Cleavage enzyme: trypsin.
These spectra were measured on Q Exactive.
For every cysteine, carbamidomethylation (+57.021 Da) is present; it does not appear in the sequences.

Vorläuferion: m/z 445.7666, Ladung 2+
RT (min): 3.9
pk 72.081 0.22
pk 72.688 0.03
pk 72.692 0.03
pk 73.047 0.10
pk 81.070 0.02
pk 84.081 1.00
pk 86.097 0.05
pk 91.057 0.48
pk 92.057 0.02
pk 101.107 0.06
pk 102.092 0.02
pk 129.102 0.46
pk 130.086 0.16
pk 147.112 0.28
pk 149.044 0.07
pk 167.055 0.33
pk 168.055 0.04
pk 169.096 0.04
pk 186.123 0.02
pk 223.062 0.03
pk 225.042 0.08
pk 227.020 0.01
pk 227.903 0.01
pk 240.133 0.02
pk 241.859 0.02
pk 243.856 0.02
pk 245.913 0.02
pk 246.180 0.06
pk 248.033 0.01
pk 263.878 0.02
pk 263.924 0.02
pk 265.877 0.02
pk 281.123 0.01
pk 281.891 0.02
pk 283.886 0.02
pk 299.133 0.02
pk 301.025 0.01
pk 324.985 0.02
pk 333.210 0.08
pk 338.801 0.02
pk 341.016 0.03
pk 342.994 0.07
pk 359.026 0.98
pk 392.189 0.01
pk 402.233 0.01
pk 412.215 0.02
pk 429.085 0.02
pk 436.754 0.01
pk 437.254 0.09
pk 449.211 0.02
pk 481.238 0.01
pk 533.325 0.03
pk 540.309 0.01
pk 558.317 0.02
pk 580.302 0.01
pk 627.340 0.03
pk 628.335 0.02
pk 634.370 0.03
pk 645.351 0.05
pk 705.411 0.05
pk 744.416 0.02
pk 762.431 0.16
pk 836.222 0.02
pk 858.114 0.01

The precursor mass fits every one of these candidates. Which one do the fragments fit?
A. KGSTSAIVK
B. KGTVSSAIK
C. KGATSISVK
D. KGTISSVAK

Answer: C
The matched b and y ions number 7 for A, 5 for B, 11 for C and 5 for D.

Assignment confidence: firm, 99%
What each peak is: 72.081: V immonium | 84.081: K-NH3 immonium | 86.097: L/I immonium | 101.107: a(1) | 129.102: y(1)-H2O | 130.086: y(1)-NH3 | 147.112: y(1) | 169.096: b(2)-NH3 | 186.123: b(2) | 240.133: b(3)-NH3 | 246.180: y(2) | 333.210: y(3) | 436.754: precursor-H2O++ | 437.254: precursor-NH3++ | 533.325: y(5) | 540.309: b(6)-H2O | 558.317: b(6) | 627.340: b(7)-H2O | 628.335: b(7)-NH3 | 634.370: y(6) | 645.351: b(7) | 705.411: y(7) | 744.416: b(8) | 762.431: y(8)